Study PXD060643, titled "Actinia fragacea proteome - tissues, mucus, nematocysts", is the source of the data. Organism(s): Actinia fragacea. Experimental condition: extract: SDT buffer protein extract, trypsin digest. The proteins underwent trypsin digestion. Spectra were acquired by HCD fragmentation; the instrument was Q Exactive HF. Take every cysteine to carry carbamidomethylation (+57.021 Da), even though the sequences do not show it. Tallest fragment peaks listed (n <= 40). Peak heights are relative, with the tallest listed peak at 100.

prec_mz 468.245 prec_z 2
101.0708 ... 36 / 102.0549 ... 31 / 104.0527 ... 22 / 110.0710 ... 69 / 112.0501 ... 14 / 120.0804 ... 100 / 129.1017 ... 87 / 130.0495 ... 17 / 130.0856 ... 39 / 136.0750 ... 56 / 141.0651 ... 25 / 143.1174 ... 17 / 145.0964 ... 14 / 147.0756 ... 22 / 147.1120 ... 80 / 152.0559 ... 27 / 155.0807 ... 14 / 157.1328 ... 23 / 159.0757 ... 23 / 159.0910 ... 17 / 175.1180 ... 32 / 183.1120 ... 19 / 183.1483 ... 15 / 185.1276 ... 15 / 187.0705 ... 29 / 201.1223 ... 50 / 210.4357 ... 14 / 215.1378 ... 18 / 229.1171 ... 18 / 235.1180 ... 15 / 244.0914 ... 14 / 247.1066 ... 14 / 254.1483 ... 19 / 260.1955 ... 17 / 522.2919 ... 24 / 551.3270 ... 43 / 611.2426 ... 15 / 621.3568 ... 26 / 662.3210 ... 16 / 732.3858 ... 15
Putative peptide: ADQVDFIK, 0.99
Modified residues: none; Matched intensity: 41%; Cleavages seen: 5 of 7; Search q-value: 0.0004; Observed mass: 934.475 Da
Peaks accounted for:
y1	147.1120
y2	260.1955
y4	522.2919
y5	621.3568
b2	187.0705
y1-H2O	129.1017
y1-NH3	130.0856
y6-NH3	732.3858
a2	159.0757
Imm-Q	101.0708
Imm-F	120.0804